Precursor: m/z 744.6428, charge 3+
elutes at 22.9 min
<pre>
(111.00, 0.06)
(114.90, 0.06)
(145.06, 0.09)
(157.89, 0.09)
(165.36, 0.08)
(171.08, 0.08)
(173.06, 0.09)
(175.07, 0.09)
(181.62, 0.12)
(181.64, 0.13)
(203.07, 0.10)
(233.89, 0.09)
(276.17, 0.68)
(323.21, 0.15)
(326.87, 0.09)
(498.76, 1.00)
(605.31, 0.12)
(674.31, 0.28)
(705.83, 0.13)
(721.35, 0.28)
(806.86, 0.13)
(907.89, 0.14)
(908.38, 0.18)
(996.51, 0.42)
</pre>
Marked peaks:
m/z 145.06: b2
m/z 173.06: int. GD
m/z 175.07: int. SD-CO
m/z 203.07: int. SD
m/z 276.17: y2
m/z 323.21: int. PPK
m/z 498.76: y9^2
m/z 674.31: y6
m/z 705.83: y13^2
m/z 806.86: y15^2
m/z 907.89: y17^2
m/z 996.51: y9
Best hit: SGDGTSDSDSDPDPPKPEGDTR
P(correct): 90%
Mods: none | Molecular formula: C87H134N26O43 | Calculated monoisotopic mass: 2230.9098 Da | Explained intensity: 71% | Bond coverage: 7 of 21 | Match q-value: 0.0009 | Protein match: 8-amino-7-oxononanoate synthase (MZB10.8, Q9SS82) | Residues: 38-59 | Measured neutral mass: 2230.907 Da | Order not shown by the fragments: S1-G2, D3-T5, S6-D7, S8-D9, S10-D13, P14-K16, P17-D20, T21-R22

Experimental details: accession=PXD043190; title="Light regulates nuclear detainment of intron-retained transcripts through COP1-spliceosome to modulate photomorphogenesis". The sample was sourced from Arabidopsis thaliana. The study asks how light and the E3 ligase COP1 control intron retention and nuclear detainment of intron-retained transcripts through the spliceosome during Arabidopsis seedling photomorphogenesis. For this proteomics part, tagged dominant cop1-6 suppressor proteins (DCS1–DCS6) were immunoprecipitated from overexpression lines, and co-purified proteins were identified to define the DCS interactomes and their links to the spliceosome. Sample conditions: genotype: DCS1 overexpression (YFP tag); treatment: immunoprecipitation bait DCS1 (YFP tag). Protease for the digest: trypsin. Recorded with HCD fragmentation (instrument: Orbitrap Fusion).